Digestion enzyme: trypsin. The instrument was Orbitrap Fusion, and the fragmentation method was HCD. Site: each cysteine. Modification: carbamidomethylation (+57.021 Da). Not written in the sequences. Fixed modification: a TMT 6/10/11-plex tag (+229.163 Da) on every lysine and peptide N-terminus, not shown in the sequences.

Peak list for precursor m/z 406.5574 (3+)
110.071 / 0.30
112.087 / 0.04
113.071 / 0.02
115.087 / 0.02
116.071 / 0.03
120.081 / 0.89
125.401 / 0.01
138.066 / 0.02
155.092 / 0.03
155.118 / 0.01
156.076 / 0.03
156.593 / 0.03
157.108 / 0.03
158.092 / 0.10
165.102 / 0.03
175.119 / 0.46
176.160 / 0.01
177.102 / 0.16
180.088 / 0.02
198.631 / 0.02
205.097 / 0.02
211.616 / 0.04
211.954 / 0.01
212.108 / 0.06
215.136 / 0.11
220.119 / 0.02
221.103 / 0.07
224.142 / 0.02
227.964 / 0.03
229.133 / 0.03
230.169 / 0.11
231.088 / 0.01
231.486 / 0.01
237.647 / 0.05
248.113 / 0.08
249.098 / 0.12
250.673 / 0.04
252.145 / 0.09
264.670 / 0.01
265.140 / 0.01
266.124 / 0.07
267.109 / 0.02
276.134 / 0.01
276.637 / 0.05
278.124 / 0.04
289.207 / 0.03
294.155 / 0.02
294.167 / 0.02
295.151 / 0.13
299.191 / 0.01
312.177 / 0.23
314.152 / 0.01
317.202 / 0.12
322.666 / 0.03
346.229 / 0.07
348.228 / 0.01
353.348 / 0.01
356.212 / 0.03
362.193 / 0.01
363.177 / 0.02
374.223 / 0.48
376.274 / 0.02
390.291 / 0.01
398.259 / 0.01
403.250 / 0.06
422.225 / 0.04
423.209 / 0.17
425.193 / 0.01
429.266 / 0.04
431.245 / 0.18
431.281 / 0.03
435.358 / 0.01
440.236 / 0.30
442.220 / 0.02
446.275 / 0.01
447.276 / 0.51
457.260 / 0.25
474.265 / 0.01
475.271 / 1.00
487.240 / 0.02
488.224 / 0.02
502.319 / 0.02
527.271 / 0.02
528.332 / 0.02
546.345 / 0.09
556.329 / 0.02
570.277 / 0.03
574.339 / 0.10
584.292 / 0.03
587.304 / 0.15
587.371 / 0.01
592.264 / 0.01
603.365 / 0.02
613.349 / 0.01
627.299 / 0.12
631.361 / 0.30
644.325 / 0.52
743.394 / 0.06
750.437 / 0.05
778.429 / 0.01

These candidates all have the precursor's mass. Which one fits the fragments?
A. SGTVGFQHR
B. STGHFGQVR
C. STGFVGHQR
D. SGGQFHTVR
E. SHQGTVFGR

A.

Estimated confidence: 0.99
Labelled peaks:
475.271: b3+
120.081: immonium F
644.325: y5+
447.276: a3+
374.223: b2+
175.119: y1+
440.236: y3+
631.361: b5+
110.071: immonium H
457.260: b3-H2O+
312.177: y2+
423.209: y3-NH3+
177.102: int GF-CO
587.304: y4+
295.151: y2-NH3+
317.202: b1+
627.299: y5-NH3+
230.169: tag ion
574.339: b4+
158.092: y1-NH3+
546.345: a4+
346.229: a2+
266.124: int QH
743.394: y6+
212.108: y3-NH3++
750.437: a6+
422.225: y3-H2O+
112.087: immonium R-NH3
289.207: a1+
356.212: b2-H2O+
570.277: y4-NH3+
322.666: y5++
156.593: y2++
157.108: y1-H2O+
294.155: y4++
294.167: y2-H2O+
205.097: int GF
603.365: a5+
556.329: b4-H2O+
613.349: b5-H2O+
778.429: b6+
276.134: int FQ
314.152: y5-NH3++